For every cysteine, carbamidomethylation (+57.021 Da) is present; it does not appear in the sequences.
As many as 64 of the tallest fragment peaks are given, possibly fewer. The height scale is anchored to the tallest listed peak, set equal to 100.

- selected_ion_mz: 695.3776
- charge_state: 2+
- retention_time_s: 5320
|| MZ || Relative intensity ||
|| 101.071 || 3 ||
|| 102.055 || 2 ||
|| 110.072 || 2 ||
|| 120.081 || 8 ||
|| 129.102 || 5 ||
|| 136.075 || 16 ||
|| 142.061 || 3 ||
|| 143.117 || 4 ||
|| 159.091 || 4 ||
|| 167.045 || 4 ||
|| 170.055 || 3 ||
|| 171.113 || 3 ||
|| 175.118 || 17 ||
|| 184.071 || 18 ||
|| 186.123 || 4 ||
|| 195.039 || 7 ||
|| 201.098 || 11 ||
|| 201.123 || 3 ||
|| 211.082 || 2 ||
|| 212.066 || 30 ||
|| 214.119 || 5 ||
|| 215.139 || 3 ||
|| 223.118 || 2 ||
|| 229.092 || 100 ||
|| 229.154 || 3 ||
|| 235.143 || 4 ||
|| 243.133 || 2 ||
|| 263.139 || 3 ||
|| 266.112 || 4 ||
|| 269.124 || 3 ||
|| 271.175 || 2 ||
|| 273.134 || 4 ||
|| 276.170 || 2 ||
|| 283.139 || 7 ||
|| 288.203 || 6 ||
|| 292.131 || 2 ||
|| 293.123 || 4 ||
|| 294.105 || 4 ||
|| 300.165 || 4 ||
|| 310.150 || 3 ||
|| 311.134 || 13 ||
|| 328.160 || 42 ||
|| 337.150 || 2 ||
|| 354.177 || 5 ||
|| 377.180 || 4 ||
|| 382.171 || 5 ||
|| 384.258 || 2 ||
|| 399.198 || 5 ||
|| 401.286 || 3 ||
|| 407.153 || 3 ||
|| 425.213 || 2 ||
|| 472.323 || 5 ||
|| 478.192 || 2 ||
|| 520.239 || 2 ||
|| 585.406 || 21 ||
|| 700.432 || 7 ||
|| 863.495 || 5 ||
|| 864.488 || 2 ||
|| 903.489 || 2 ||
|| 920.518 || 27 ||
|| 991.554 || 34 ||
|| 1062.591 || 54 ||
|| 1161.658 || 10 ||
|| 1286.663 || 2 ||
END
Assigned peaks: 175.118 y(1); 288.203 y(2); 401.286 y(3); 472.323 y(4); 585.406 y(5); 700.432 y(6); 863.495 y(7); 920.518 y(8); 991.554 y(9); 1062.591 y(10); 1161.658 y(11); 229.092 b(2); 328.160 b(3); 399.198 b(4); 271.175 y(2)-NH3; 384.258 y(3)-NH3; 903.489 y(8)-NH3; 211.082 b(2)-H2O; 212.066 b(2)-NH3; 310.150 b(3)-H2O; 311.134 b(3)-NH3; 382.171 b(4)-NH3; 201.098 a(2); 300.165 a(3); 143.117 int(VA-CO); 171.113 int(VA); 186.123 int(NV-CO); 214.119 int(NV); 292.131 int(AGY); 407.153 int(AGYD); 136.075 Imm-Y
First choice: NNVAAGYDIALLR, almost certain, 99%
Modifications: none; Chemical formula: C61H100N18O19; Precursor mass error: -0.4 ppm; Bond coverage: 11 of 12; Source protein: pancreatic elastase (cela1.6, Q6AZC0); Neutral mass: 1388.741 Da

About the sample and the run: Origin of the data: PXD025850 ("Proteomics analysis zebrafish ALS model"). Taxonomy: Danio rerio. Sample details: material: whole larvae; time: 6 days post fertilization. Enzyme: trypsin. Spectrometer: Q Exactive.